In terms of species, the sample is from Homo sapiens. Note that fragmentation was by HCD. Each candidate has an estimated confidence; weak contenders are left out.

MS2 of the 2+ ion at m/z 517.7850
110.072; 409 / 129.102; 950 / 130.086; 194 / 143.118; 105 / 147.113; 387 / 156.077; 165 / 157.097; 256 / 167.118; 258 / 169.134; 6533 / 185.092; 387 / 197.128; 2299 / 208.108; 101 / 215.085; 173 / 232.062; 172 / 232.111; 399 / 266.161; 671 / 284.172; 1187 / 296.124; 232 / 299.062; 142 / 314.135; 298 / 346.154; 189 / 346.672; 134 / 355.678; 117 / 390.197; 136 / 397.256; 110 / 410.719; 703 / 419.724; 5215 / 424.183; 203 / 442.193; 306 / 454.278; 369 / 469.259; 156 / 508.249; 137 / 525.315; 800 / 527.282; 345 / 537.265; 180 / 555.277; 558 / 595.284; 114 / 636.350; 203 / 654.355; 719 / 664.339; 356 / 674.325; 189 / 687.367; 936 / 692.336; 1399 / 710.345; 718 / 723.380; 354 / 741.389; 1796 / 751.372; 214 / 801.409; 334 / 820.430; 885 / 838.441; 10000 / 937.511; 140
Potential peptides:
- PVPSEAGIHK (99%)
Mods: none
Chemical formula: C46H75N13O14
Calculated monoisotopic mass: 1033.5556 Da
Explained intensity: 83%
Observed mass: 1033.555 Da
Order not fixed by the main ion series: none
Explained peaks:
m/z 147.11: y1 +K
m/z 284.17: y2 +H
m/z 397.26: y3 +I
m/z 454.28: y4 +G
m/z 525.32: y5 +A
m/z 654.36: y6 +E
m/z 741.39: y7 +S
m/z 838.44: y8 +P
m/z 419.72: y8(2+)
m/z 937.51: y9 +V
m/z 469.26: y9(2+)
m/z 197.13: b2 +PV
m/z 129.10: y1-18
m/z 130.09: y1-17
m/z 266.16: y2-18
m/z 636.35: y6-18
m/z 723.38: y7-18
m/z 820.43: y8-18
m/z 410.72: y8-18(2+)
m/z 169.13: a2
m/z 157.10: PS-28 internal
m/z 185.09: PS internal
m/z 296.12: PSE-18 internal
m/z 314.14: PSE internal
m/z 442.19: PSEAG internal
m/z 555.28: PSEAGI internal
m/z 110.07: immonium H